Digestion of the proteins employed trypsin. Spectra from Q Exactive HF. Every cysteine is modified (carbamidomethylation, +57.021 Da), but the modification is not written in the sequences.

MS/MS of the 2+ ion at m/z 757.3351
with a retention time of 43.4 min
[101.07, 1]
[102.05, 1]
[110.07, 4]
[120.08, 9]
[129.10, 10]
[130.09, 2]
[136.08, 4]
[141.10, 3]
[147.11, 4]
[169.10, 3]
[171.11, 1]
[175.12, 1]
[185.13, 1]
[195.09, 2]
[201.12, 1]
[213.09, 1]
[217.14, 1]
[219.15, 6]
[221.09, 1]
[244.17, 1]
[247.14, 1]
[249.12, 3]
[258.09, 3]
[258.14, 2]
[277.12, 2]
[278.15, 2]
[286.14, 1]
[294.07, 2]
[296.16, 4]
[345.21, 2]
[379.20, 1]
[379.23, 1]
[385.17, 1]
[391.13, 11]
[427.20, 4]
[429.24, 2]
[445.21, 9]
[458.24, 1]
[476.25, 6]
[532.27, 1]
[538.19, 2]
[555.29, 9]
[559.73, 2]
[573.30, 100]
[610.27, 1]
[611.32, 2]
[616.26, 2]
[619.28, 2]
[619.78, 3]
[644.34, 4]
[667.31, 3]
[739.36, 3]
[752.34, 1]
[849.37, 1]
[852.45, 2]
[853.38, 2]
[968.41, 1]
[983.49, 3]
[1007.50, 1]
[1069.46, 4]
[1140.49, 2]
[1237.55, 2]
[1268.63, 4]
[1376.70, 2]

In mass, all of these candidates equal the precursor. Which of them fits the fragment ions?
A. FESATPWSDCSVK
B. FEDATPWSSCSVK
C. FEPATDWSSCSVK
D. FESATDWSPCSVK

Best fit: C

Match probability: 0.99
Assignments:
y1	147.11
y6	667.31
y7	853.38
y7^2+	427.20
y8	968.41
y9	1069.46
y10	1140.49
y11	1237.55
y11^2+	619.28
b2	277.12
b4	445.21
y1-H2O	129.10
y1-NH3	130.09
y11-H2O^2+	610.27
a2	249.12
Imm-E	102.05
Imm-F	120.08
y11^2+ isotope	619.78